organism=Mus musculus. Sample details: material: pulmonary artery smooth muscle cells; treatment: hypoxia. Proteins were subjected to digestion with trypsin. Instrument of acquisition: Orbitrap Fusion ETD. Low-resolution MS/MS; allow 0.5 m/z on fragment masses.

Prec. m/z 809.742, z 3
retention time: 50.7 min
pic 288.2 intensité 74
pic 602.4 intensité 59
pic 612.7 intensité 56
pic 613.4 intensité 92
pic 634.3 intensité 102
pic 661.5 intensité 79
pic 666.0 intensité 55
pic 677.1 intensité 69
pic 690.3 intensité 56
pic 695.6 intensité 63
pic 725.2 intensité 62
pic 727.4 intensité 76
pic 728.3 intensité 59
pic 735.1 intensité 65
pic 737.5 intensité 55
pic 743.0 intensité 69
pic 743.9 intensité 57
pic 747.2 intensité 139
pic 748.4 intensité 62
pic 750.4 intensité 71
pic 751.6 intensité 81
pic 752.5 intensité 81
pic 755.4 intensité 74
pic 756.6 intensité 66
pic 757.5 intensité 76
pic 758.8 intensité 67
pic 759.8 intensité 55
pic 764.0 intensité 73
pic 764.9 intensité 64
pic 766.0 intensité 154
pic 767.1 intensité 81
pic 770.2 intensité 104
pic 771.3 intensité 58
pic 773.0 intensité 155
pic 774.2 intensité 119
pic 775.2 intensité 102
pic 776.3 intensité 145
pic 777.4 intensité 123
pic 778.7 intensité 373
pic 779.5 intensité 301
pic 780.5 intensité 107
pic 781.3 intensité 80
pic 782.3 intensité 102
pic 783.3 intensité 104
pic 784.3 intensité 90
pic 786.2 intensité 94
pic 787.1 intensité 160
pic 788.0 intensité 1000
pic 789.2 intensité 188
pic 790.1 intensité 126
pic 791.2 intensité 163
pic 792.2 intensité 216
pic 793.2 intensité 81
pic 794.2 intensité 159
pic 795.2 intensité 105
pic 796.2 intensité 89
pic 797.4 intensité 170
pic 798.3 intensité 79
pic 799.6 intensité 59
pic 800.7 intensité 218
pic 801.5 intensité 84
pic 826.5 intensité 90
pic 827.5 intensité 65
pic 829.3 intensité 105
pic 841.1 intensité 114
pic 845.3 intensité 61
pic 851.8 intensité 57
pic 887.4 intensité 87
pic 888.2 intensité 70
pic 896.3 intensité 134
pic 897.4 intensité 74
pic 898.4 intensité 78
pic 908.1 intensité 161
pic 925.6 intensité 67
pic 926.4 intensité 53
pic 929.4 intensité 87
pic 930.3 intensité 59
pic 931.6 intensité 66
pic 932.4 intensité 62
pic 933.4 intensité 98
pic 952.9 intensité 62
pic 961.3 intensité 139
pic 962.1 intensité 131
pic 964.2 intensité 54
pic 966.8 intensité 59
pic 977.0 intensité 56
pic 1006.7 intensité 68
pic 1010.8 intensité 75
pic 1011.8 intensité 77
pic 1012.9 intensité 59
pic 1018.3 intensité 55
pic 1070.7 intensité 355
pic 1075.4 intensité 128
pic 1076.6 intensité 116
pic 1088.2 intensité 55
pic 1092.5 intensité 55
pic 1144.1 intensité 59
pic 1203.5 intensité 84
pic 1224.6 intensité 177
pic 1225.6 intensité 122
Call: C[+39.9949]SEHHISIQKPSDVVNPLDLR (70%)
Peak labels: y2+ at 288.2 | b10++ at 602.4 | y5+ at 613.4 | b5+ at 634.3 | y12++ at 677.1 | y6+ at 727.4 | b6+ at 747.2 | y14++ at 797.4 | y7+ at 826.5 | y15++ at 841.1 | b16++ at 908.1 | y8+ at 925.6 | b8-H2O+ at 929.4 | b8-H2O+ iso1 at 930.3 | b19++ at 1070.7 | b9+ at 1075.4 | b10+ at 1203.5 | y11+ at 1224.6 | y11+ iso1 at 1225.6